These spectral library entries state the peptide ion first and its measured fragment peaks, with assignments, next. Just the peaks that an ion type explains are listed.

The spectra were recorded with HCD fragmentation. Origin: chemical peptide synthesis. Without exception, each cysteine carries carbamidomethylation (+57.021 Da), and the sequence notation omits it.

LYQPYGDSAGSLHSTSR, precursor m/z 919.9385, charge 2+
1545.696, Intensität 3 [y15-NH3]
1434.661, Intensität 87 [y14]
1417.642, Intensität 4 [y14-NH3]
1416.648, Intensität 3 [y14-H2O]
1389.642, Intensität 3 [b13]
1337.600, Intensität 6 [y13]
1174.543, Intensität 21 [y12]
1117.521, Intensität 7 [y11]
1002.496, Intensität 15 [y10]
915.459, Intensität 4 [y9]
911.425, Intensität 10 [precursor-NH3++]
910.937, Intensität 6 [precursor-H2O++]
863.895, Intensität 4 [y16++ iso1]
863.388, Intensität 3 [y16++]
844.428, Intensität 13 [y8]
781.864, Intensität 14 [y15++]
773.352, Intensität 54 [y15-NH3++]
772.858, Intensität 33 [y15-H2O++]
717.833, Intensität 100 [y14++]
708.824, Intensität 5 [y14-H2O++]
700.371, Intensität 4 [y6]
669.308, Intensität 5 [y13++]
587.776, Intensität 3 [y12++]
587.289, Intensität 9 [y5]
501.752, Intensität 3 [y10++]
450.230, Intensität 12 [y4]
433.170, Intensität 5 [int(PYGD)]
405.213, Intensität 23 [b3]
389.182, Intensität 3 [int(YQP)]
363.198, Intensität 4 [y3]
292.128, Intensität 8 [int(YQ)]
277.155, Intensität 19 [b2]
262.150, Intensität 2 [y2]
249.159, Intensität 21 [a2]
175.118, Intensität 2 [y1]
136.075, Intensität 5 [Imm-Y]
101.070, Intensität 10 [Imm-Q]
Match probability: 0.99